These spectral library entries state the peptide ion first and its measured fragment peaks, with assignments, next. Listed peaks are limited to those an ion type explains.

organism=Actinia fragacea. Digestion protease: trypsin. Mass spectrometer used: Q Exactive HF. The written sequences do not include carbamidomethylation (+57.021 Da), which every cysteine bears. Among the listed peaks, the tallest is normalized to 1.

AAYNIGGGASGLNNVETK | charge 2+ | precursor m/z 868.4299
mass_to_charge 1203.592 relInt 1.00 annotation y(13)+
mass_to_charge 136.075 relInt 0.52 annotation immonium Y
mass_to_charge 278.112 relInt 0.46 annotation YN internal
mass_to_charge 420.186 relInt 0.39 annotation b(4)+
mass_to_charge 961.490 relInt 0.23 annotation y(9)+
mass_to_charge 1316.669 relInt 0.14 annotation y(14)+
mass_to_charge 306.144 relInt 0.14 annotation b(3)+
mass_to_charge 704.351 relInt 0.13 annotation y(6)+
mass_to_charge 874.456 relInt 0.13 annotation y(8)+
mass_to_charge 533.268 relInt 0.11 annotation b(5)+
mass_to_charge 129.102 relInt 0.11 annotation y(1)-H2O+
mass_to_charge 200.138 relInt 0.11 annotation NI-CO internal
mass_to_charge 147.112 relInt 0.11 annotation y(1)+
mass_to_charge 248.160 relInt 0.10 annotation y(2)+
mass_to_charge 505.273 relInt 0.09 annotation a(5)+
mass_to_charge 1089.544 relInt 0.09 annotation y(11)+
mass_to_charge 1186.565 relInt 0.09 annotation y(13)-NH3+
mass_to_charge 516.245 relInt 0.08 annotation b(5)-NH3+
mass_to_charge 1032.519 relInt 0.07 annotation b(12)+
mass_to_charge 392.192 relInt 0.07 annotation a(4)+
mass_to_charge 590.311 relInt 0.07 annotation y(5)+
mass_to_charge 359.191 relInt 0.07 annotation y(3)-H2O+
mass_to_charge 377.201 relInt 0.07 annotation y(3)+
mass_to_charge 228.133 relInt 0.07 annotation NI internal
mass_to_charge 476.269 relInt 0.07 annotation y(4)+
mass_to_charge 349.149 relInt 0.07 annotation AYN internal
mass_to_charge 391.196 relInt 0.06 annotation YNI internal
mass_to_charge 1185.569 relInt 0.06 annotation y(13)-H2O+
mass_to_charge 130.086 relInt 0.06 annotation y(1)-NH3+
Confidence: probable, 90%

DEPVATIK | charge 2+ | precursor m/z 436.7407
mass_to_charge 217.081 relInt 1.00 annotation a(2)+
mass_to_charge 628.401 relInt 0.84 annotation y(6)+
mass_to_charge 314.704 relInt 0.75 annotation y(6)++
mass_to_charge 432.281 relInt 0.41 annotation y(4)+
mass_to_charge 531.349 relInt 0.29 annotation y(5)+
mass_to_charge 169.133 relInt 0.29 annotation PV-CO internal
mass_to_charge 129.102 relInt 0.28 annotation y(1)-H2O+
mass_to_charge 147.112 relInt 0.27 annotation y(1)+
mass_to_charge 369.212 relInt 0.26 annotation PVAT internal
mass_to_charge 245.076 relInt 0.25 annotation b(2)+
mass_to_charge 197.128 relInt 0.21 annotation PV internal
mass_to_charge 268.165 relInt 0.18 annotation PVA internal
mass_to_charge 102.055 relInt 0.16 annotation immonium E
mass_to_charge 361.243 relInt 0.13 annotation y(3)+
mass_to_charge 130.086 relInt 0.11 annotation y(1)-NH3+
mass_to_charge 260.196 relInt 0.09 annotation y(2)+
mass_to_charge 414.270 relInt 0.08 annotation y(4)-H2O+
mass_to_charge 215.138 relInt 0.08 annotation TI internal
mass_to_charge 610.390 relInt 0.06 annotation y(6)-H2O+
mass_to_charge 482.295 relInt 0.06 annotation PVATI internal
Confidence: secure, 99%